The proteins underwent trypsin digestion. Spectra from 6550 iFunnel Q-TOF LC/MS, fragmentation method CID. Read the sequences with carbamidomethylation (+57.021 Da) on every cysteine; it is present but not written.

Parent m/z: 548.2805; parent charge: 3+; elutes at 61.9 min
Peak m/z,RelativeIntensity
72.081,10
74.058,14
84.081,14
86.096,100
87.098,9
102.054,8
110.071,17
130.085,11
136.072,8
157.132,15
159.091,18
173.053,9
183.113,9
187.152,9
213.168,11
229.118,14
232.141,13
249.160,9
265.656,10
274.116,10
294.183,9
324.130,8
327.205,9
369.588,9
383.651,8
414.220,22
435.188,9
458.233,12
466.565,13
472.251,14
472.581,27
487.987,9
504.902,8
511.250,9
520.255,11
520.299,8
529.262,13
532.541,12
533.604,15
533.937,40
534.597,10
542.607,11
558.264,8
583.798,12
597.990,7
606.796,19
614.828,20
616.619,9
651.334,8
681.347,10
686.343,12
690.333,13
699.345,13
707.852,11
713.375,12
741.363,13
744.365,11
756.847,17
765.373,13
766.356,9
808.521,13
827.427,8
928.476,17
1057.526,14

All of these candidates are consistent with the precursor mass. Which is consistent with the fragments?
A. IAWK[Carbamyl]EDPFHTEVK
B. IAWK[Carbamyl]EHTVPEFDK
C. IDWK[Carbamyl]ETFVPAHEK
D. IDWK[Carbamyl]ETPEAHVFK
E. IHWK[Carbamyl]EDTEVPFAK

IDWK[Carbamyl]ETPEAHVFK, candidate D.

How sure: probable, 90%
Ion assignments:
mz,ion
72.081,immonium V
74.058,y1^2
84.081,immonium K-17
86.096,immonium L/I
87.098,immonium L/I+i
102.054,immonium E
110.071,immonium H
130.085,y1-17
159.091,immonium W
229.118,b2
265.656,y4^2
294.183,y2
414.220,y7^2
520.255,y9-18^2
529.262,y9^2
542.607,precursor-17^3
614.828,y10^2
699.345,y11-17^2
707.852,y11^2
713.375,y6-17
756.847,y12-17^2
765.373,y12^2
827.427,y7
928.476,y8
1057.526,y9